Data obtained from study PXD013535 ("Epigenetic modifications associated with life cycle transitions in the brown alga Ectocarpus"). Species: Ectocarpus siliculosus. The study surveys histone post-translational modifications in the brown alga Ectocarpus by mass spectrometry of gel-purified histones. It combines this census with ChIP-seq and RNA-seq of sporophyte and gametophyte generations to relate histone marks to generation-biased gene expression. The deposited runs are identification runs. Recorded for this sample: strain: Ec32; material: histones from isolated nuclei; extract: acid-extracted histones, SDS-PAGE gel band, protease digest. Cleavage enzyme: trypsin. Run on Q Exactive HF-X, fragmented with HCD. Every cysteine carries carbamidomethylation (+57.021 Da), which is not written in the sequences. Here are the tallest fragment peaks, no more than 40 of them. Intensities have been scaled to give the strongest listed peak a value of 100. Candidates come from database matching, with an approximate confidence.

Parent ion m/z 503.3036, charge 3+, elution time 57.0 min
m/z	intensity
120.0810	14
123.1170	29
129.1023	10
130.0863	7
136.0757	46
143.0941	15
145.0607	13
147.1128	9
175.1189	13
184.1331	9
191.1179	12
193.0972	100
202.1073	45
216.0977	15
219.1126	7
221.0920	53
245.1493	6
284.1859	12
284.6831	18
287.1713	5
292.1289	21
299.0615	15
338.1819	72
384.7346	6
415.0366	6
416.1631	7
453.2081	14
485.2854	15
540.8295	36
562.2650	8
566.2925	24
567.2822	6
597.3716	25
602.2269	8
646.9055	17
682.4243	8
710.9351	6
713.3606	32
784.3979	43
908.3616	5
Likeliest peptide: SGAVIPRPEILTVR
ID confidence: 90%
Theoretical neutral mass: 1506.8882 Da
Cleavages seen: 6 of 13
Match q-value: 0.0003
Source protein: Large ribosomal subunit protein uL24 C-terminal domain-containing protein (Esi_0357_0010, D7FZ79)
Annotated peaks: 145.0607 [b2]; 175.1189 [y1]; 216.0977 [b3]; 540.8295 [y9++]; 597.3716 [y10++]; 646.9055 [y11++]; 682.4243 [y12++]; 710.9351 [y13++]
Likely co-fragmented peptide: GYAFIDYR/2 at m/z 502.75, with 221.0920 [b2]; 292.1289 [b3]; 338.1819 [y2]; 453.2081 [y3]; 566.2925 [y4]; 713.3606 [y5]; 784.3979 [y6]